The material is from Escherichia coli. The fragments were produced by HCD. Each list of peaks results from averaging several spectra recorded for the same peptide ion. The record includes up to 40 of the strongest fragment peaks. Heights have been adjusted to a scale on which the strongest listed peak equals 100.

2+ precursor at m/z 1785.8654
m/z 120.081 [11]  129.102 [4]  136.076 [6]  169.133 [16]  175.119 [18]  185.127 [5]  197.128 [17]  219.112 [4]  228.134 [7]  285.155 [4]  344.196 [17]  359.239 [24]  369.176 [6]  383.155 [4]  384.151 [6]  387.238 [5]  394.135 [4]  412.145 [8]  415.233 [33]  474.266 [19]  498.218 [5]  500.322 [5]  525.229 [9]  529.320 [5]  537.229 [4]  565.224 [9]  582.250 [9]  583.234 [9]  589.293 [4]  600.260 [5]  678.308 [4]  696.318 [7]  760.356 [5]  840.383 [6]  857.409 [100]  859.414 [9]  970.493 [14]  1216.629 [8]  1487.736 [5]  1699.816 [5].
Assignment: EANN[Deamidated]LGIPVFAIVDTNSDPDGVDFVIPGNDDAIR (45%); or EAN[Deamidated]NLGIPVFAIVDTNSDPDGVDFVIPGNDDAIR (45%)
These differ only in where the modification sits.
Species: Escherichia coli
Labelled peaks (best match): 120.081 imm(F), 169.133 internal PV-CO, 175.119 y1+, 185.127 internal AI, 197.128 internal PV, 219.112 internal FA, 344.196 internal PVF, 359.239 y3+, 369.176 internal PDGV, 384.151 internal PGND, 412.145 b4-H2O+, 415.233 internal PVFA, 474.266 y4+, 525.229 b5-H2O+, 582.250 b6-H2O+, 583.234 b6-NH3+, 589.293 y5+, 600.260 b6+, 696.318 b7-NH3+, 760.356 y7+, 840.383 y8-NH3+, 857.409 y8+, 970.493 y9+, 1216.629 y11+, 1487.736 y14+, 1699.816 y16+